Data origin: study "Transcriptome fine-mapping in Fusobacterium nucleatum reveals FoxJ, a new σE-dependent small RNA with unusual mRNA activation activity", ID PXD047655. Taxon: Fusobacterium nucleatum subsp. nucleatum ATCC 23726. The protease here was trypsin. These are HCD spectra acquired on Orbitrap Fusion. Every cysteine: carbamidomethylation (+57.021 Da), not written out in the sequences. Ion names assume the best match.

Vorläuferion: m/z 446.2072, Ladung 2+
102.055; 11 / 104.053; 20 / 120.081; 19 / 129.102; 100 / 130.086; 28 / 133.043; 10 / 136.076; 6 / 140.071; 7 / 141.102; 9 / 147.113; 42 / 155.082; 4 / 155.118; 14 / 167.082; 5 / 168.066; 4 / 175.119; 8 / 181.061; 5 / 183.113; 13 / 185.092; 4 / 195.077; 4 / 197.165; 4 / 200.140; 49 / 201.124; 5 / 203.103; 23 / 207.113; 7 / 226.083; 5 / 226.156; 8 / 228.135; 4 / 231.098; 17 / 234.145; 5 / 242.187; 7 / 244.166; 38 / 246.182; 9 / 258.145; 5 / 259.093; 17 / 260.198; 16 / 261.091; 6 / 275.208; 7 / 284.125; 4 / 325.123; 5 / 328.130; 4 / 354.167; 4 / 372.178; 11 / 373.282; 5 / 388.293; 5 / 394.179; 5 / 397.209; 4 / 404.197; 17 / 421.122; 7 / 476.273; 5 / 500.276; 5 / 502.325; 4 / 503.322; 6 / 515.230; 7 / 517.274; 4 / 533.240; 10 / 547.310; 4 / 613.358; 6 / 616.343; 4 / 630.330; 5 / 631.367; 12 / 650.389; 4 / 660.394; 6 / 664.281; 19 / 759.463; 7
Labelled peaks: 147.113 -> y1, 244.166 -> y2, 404.197 -> y3, 533.240 -> y4, 664.281 -> y5, 228.135 -> b2, 129.102 -> y1-H2O, 130.086 -> y1-NH3, 226.156 -> y2-H2O, 515.230 -> y4-H2O, 200.140 -> a2, 421.122 -> int(MEC), 102.055 -> immonium E, 104.053 -> immonium M, 133.043 -> immonium C(cam)
Matches:
1) NIMECPK, probability 98%
Modifications: only the fixed ones
Error: +0.9 ppm
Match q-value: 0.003
Protein: Large ribosomal subunit protein uL5 (rplE, Q8RIG8)
Residues the ladder does not order: N1-I2
Likely interfering peptide: MKEEILK/2 at m/z 445.75, with 260.198 -> y2, 373.282 -> y3, 502.325 -> y4, 631.367 -> y5, 759.463 -> y6